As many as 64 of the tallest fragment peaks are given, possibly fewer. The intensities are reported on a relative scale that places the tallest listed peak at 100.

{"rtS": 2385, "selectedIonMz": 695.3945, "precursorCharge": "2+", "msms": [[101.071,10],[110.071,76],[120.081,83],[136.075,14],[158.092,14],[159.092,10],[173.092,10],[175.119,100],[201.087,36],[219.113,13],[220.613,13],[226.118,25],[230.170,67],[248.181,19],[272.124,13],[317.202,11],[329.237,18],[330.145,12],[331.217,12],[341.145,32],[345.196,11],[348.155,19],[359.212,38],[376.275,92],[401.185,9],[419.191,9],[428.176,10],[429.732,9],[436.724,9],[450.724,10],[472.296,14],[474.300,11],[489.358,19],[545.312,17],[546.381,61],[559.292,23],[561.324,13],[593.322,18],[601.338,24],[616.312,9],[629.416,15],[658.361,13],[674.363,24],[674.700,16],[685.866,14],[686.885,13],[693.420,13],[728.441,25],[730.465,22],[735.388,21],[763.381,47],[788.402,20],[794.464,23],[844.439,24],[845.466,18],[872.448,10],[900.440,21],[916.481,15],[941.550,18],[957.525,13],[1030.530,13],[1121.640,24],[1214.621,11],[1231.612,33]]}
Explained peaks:
| m/z | ion |
|---|---|
| 158.092 | y1-NH3 |
| 175.119 | y1 |
| 230.170 | tag ion |
| 317.202 | b1 |
| 474.300 | y4 |
| 545.312 | b3 |
| 686.885 | p-NH3^2+ |
| 845.466 | y7 |
| 916.481 | b6 |
Peptide candidates:
* (tmt)-SIDELELSVR (prob. 90%)
Bond coverage: 4 of 9
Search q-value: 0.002
Protein: DNA-directed RNA polymerase subunit alpha (rpoA, A0A6P1ZEJ3)
Organism: Oceanidesulfovibrio marinus
Measured neutral mass: 1388.774 Da
Probable second peptide in the scan: (tmt)-ELEGWLQER, 2+, precursor 694.87. Ions: b2 472.296, b3 601.338, b4 658.361, y6 788.402, b5 844.439, b6 957.525, y8 1030.530, b8 1214.621

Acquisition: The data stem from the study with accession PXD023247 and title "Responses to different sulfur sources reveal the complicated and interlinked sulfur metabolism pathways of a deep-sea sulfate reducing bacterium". The sample derives from Oceanidesulfovibrio marinus. The sample: run type: fraction series; strain: CS1; material: cells. The protein sample was treated with trypsin for digestion. Fragment spectra were generated by HCD and measured on Q Exactive Plus.